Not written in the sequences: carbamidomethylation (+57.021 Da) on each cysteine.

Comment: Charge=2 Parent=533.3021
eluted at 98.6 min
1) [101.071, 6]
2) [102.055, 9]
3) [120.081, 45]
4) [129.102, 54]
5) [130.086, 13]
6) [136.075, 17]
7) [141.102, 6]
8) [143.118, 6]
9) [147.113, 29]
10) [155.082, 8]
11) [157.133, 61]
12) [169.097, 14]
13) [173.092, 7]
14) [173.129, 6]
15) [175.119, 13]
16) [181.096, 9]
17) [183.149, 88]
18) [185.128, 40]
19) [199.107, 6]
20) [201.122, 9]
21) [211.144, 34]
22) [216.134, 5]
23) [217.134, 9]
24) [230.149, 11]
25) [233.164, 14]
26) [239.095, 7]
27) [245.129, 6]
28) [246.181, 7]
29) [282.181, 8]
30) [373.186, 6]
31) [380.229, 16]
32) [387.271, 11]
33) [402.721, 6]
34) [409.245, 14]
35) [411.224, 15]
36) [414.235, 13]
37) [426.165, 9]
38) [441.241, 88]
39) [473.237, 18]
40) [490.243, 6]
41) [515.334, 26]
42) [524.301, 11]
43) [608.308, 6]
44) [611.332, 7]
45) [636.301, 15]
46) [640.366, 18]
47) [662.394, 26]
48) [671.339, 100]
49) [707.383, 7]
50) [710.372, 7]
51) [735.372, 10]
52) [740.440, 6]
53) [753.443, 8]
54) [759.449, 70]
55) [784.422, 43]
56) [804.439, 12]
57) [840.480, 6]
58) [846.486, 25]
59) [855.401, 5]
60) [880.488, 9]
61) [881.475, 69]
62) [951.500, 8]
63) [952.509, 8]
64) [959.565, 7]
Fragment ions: y1 +K at 147.113 | y2 +V at 246.181 | y3 +Y at 409.245 | y5 +FD at 671.339 | y6 +I at 784.422 | y7 +P at 881.475 | y7++ at 441.241 | y8 +A at 952.509 | b2 +LA at 185.128 | b3 +P at 282.181 | y1-H2O at 129.102 | y1-NH3 at 130.086 | a2 at 157.133 | precursor-H2O++ at 524.301 | AP-CO internal at 141.102 | AP internal at 169.097 | PI-CO internal at 183.149 | PI internal at 211.144 | FDY internal at 426.165 | PIFD internal at 473.237 | PIFDY internal at 636.301 | PIFDYV internal at 735.372 | Imm-F at 120.081 | Imm-Y at 136.075
Best candidate: LAPIFDYVK 99%
Calculated mass: 1064.5906 Da; Share of listed intensity explained: 64%; Backbone bonds with an ion: 7 of 8; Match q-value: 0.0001
Probably mixed in: TKPALELSPFQLVR (3+), giving y1 at 175.119 | b2 at 230.149 | y3 at 387.271 | b6 at 640.366 | y5 at 662.394 | y6 at 759.449 | b8 at 840.480 | y7 at 846.486 | y8 at 959.565

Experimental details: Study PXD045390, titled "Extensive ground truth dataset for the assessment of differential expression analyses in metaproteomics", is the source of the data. Digestion of the proteins employed trypsin. Recorded with HCD fragmentation (instrument: Orbitrap Exploris 480).